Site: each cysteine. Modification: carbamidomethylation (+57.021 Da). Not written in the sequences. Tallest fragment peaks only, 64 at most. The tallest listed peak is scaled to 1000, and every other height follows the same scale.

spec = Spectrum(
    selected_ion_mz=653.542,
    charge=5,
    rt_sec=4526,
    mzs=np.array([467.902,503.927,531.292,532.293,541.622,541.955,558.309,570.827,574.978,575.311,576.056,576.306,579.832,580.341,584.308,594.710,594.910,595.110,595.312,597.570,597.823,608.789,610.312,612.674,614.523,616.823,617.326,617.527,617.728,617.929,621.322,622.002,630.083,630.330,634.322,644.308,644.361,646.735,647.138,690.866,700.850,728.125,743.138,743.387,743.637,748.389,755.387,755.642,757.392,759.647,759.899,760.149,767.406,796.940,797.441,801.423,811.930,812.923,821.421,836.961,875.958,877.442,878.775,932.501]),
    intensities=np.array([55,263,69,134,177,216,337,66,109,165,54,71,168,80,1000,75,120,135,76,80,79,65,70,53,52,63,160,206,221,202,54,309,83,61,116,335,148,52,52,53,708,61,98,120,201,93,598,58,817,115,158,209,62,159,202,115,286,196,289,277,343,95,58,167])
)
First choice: VEKYVEEPRHIEIQIIADHYGNVVHLY - firm
PTMs: none; Molecular formula: C150H227N39O43; Calculated mass: 3262.6775 Da; Cleavages seen: 13 of 26; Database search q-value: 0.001; Source protein: Uncharacterized protein (CHLRE_06g258700v5, A0A2K3DMK8); Protein positions: 139-165; Neutral mass: 3262.674 Da
Fragment annotation:
503.927 b12^3
531.292 y4
541.622 b13^3
541.955 b13^3 M+1
584.308 b14^3
608.789 y10^2
622.002 b15^3
634.322 b10^2
644.308 y11^2
690.866 b11^2
700.850 y12^2
748.389 b6
755.387 b12^2
757.392 y13^2
767.406 b19^3
801.423 y7
811.930 b13^2
821.421 y14^2
875.958 b14^2
878.775 b22^3
932.501 b15^2

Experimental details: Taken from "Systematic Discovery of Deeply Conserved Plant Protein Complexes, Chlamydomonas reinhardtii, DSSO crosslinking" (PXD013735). Sample organism: Chlamydomonas reinhardtii. Sample details: run type: fraction series; strain: UTEX 90; material: whole-cell native extract; treatment: DSSO crosslinking (0.5 mM, 1 hour); extract: size exclusion chromatography fraction of native extract; fraction: SEC fraction 19. The sample was digested using chymotrypsin. Spectra were recorded on Orbitrap Fusion Lumos using CID fragmentation.